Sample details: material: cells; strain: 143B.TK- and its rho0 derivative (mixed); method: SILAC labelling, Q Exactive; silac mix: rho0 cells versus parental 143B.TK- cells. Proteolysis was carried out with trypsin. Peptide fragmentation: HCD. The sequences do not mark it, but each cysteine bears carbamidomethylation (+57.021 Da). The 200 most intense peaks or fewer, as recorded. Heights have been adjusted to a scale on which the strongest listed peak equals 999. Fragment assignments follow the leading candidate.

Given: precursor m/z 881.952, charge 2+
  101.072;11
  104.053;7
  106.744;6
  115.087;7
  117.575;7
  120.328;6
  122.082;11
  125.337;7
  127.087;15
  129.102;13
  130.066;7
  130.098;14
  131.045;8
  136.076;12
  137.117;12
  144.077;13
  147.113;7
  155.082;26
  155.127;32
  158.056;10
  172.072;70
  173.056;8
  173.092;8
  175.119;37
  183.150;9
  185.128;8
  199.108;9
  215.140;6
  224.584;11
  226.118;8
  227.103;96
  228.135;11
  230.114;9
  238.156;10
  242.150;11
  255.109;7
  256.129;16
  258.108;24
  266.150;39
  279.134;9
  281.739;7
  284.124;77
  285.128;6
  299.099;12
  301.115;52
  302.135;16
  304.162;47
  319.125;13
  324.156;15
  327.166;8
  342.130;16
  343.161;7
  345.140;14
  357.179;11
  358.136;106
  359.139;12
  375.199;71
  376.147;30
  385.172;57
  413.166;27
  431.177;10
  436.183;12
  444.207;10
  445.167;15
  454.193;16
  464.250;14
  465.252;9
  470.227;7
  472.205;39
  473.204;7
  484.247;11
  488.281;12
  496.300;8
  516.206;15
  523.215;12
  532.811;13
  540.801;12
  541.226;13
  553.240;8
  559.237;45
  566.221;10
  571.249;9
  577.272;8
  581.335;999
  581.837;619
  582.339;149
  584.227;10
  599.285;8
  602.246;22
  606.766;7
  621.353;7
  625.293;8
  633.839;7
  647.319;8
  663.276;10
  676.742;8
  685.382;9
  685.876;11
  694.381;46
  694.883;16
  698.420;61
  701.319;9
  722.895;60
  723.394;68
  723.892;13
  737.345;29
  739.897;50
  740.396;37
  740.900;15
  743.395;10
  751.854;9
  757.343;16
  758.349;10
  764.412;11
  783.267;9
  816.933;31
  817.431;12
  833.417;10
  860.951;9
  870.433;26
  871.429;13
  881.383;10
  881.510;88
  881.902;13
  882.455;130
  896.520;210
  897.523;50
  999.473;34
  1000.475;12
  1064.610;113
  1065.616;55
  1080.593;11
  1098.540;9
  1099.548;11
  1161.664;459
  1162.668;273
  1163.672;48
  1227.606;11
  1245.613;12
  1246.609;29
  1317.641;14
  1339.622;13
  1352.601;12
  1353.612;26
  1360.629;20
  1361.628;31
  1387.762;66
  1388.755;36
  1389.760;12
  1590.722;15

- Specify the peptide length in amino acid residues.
  Peptide length = 17 residues.

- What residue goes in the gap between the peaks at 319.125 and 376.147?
  The difference is 57.022, which corresponds to glycine (G), residue mass 57.021.

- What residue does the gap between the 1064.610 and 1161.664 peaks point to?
  The step is 97.054; proline (P) has residue mass 97.053 and matches it.

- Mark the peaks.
  y11++ = 581.34, y11++ 13C = 581.84, y11 = 1161.66, y11 13C = 1162.67, y8 = 896.52, y11++ 13C2 = 582.34, y10 = 1064.61, b4-H2O = 358.14, int PE = 227.10, int GPE = 284.12, y3 = 375.20, y14++ 13C = 723.39, y13 = 1387.76, y6 = 698.42, y14++ = 722.90, int TGPE = 385.17, y10 13C = 1065.62, b3-H2O = 301.12, y8 13C = 897.52, y11 13C2 = 1163.67, y2 = 304.16, y13++ = 694.38, int PPA = 266.15, y1 = 175.12, y13 13C = 1388.76, y16++ = 816.93, b4 = 376.15, int GP = 155.08, b6 = 602.25, int TGP = 256.13, y13++ 13C = 694.88, int PEP = 324.16, int GP-CO = 127.09, int PPAPT = 464.25, y10++ = 532.81, b3 = 319.13, y14++ 13C2 = 723.89, b4-H2O 13C = 359.14, y4 = 488.28, y16++ 13C = 817.43, y13 13C2 = 1389.76, y15-H2O++ = 764.41, y13-NH3++ = 685.88, b6-H2O = 584.23, int PT = 199.11, int PPAPT 13C = 465.25, y13-H2O++ = 685.38, b1 = 131.05, int LA = 185.13, int STGP = 343.16, int GPE 13C = 285.13

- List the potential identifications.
  (carb)-SSTGPEPPAPTPLLAER
How sure: 0.99